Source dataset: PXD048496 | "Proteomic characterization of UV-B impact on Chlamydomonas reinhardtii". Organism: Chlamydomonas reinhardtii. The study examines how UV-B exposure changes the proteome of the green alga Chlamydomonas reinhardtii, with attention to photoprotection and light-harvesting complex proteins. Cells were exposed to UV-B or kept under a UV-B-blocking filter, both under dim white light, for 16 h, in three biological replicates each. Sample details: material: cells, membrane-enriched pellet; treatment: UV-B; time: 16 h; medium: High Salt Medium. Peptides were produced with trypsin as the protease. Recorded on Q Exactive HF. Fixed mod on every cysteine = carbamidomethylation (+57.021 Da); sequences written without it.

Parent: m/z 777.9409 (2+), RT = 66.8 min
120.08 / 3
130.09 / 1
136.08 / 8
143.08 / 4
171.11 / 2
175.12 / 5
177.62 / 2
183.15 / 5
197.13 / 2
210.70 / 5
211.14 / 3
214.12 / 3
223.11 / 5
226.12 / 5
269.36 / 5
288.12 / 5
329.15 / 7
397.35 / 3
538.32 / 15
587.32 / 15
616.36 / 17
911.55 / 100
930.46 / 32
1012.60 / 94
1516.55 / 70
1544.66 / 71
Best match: AAADTLTPVVLELGGK [0.90]
Chemical formula: C69H119N17O23
Monoisotopic mass: 1553.8665 Da
Precursor mass error: +0.5 ppm
Matched intensity: 52%
Cleavages seen: 6 of 15
From protein: Aldehyde dehydrogenase domain-containing protein (CHLRE_01g033350v5, A0A2K3E6W5)
Position in protein: 309-324
Neutral mass: 1553.867 Da
Order not fixed by the main ion series: T5-L6, P8-V10, L11-K16
Assignments:
130.09 → y1-17
143.08 → b2
171.11 → internal LG
197.13 → internal PV
214.12 → b3
288.12 → internal ADT
329.15 → b4
538.32 → internal PVVLE
616.36 → y6
911.55 → y9
1012.60 → y10